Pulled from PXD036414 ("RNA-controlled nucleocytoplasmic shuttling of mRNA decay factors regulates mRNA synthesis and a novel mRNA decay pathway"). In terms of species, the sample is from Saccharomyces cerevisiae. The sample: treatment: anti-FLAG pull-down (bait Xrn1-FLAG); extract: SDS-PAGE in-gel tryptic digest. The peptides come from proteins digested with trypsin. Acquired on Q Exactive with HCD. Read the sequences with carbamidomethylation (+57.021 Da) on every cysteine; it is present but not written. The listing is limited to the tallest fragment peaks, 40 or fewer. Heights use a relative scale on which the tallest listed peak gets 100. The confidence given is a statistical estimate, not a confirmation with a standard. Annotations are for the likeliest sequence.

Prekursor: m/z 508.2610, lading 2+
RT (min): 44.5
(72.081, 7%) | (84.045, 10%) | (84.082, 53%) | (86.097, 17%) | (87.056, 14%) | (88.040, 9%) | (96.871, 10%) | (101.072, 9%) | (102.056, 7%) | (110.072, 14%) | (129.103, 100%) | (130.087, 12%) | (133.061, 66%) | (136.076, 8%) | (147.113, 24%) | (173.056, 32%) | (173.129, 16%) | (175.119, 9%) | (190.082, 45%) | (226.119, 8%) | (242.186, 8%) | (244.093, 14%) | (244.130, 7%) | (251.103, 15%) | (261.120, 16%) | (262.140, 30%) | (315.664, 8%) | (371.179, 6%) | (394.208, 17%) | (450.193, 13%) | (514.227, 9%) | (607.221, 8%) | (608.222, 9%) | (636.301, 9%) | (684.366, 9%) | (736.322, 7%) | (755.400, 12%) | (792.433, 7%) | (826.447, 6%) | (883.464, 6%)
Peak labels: 133.061 y1, 190.082 y2, 261.120 y3, 242.186 b2, 684.366 b6, 755.400 b7, 826.447 b8, 883.464 b9, 173.056 y2-NH3, 244.093 y3-NH3, 514.227 y6-NH3, 84.045 Q-NH3 immonium, 84.082 K-NH3 immonium, 86.097 L/I immonium, 87.056 N immonium, 88.040 D immonium, 101.072 Q immonium
Best hit: LKDQQAAAGN
Estimated confidence: near certain
Modified residues: none
Formula: C41H70N14O16
Precursor error: -1.9 ppm
Explained intensity: 49%
From protein: Deadenylation-dependent mRNA-decapping factor PAT1 (PAT1, P25644)
Residues: 371-380
Protein's organism: Saccharomyces cerevisiae
Peptide ends: one end was not made by the enzyme
Order taken from the database: L1-K2, D3-A6